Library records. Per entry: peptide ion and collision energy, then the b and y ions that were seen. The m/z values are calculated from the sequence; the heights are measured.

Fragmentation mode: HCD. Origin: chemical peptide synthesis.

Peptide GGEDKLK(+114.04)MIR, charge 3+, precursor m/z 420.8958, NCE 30
115.050 / 410 <b2>
175.119 / 310 <y1>
244.093 / 50 <b3>
288.203 / 180 <y2>
331.194 / 80 <y4++>
359.120 / 20 <b4>
387.736 / 70 <y5++>
419.243 / 569 <y3>
451.784 / 370 <y6++>
487.215 / 10 <b5>
509.297 / 999 <y7++>
573.819 / 450 <y8++>
600.299 / 60 <b6>
602.329 / 150 <y9++>
661.381 / 370 <y4>
774.465 / 390 <y5>
902.560 / 20 <y6>

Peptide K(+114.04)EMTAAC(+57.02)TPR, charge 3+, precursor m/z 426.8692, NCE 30
175.119 / 170 <y1>
267.129 / 150 <y4++>
272.172 / 390 <y2>
302.647 / 70 <y5++>
372.188 / 190 <b2>
373.219 / 490 <y3>
503.228 / 210 <b3>
504.218 / 40 <b8++>
533.250 / 999 <y4>
604.276 / 769 <b4>
675.313 / 759 <b5>
746.350 / 120 <b6>
776.372 / 130 <y7>

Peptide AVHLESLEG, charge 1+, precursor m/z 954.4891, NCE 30
308.172 / 999 <b3>
421.256 / 350 <b4>
550.298 / 330 <b5>
637.330 / 260 <b6>
750.414 / 90 <b7>
784.384 / 150 <y7>
879.457 / 120 <b8>